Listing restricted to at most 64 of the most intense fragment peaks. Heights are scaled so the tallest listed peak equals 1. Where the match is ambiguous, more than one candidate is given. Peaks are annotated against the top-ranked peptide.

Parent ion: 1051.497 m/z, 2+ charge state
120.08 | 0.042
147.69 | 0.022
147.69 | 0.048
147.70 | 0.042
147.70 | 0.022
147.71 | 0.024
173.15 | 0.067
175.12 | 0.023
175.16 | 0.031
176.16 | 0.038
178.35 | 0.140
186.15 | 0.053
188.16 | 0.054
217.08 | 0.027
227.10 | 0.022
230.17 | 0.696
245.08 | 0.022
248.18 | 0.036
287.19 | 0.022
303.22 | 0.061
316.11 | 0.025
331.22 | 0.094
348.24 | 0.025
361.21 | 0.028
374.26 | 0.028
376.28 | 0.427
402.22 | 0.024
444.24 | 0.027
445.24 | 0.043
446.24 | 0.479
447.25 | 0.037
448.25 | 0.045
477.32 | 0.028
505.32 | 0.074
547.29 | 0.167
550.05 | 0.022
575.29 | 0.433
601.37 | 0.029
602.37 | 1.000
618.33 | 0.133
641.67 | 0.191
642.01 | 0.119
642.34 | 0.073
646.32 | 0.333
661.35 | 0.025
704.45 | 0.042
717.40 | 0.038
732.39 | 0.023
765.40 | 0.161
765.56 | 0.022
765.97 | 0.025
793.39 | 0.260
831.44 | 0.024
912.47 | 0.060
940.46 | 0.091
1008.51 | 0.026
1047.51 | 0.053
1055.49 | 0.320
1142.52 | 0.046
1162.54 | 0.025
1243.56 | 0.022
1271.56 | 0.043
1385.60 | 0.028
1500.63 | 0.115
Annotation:
  120.08 imm. F
  217.08 internal SE
  227.10 internal PE
  230.17 whole tag
  245.08 internal DE
  303.22 a1
  316.11 internal DEA
  331.22 b1
  376.28 y1
  446.24 b2
  505.32 y2
  547.29 a3
  575.29 b3
  602.37 y3
  618.33 a4
  646.32 b4
  717.40 y4
  765.40 a5
  793.39 b5
  831.44 y5
  912.47 a6
  940.46 b6
  1047.51 y7
  1055.49 b7
  1142.52 b8
  1162.54 y8
  1243.56 a9
  1271.56 b9
  1385.60 b10
  1500.63 b11
Likeliest peptide: [+229.1629]-TDEAFFDSENDPEK[+229.1629]
How sure: firm
Modifications: a TMT 6/10/11-plex tag on the N-terminus and a TMT 6/10/11-plex tag on K14; Elemental formula: C86[13C]8H138N18[15N]2O34; Calculated mass: 2100.9893 Da; Share of listed intensity explained: 78%; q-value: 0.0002; Source protein: HEAT repeat-containing protein 1 (HEATR1, Q9H583); Protein positions: 1974-1987; Residues whose order the peaks leave open: none

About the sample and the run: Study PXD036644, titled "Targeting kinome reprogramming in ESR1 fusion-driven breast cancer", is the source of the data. Organisms in this study: Homo sapiens and Mus musculus. Sample details: material: patient-derived xenograft tumor; clinical group: ER-positive breast cancer; fraction: 05. Proteins were proteolysed with trypsin. Instrument: LTQ Orbitrap (fragmentation by HCD).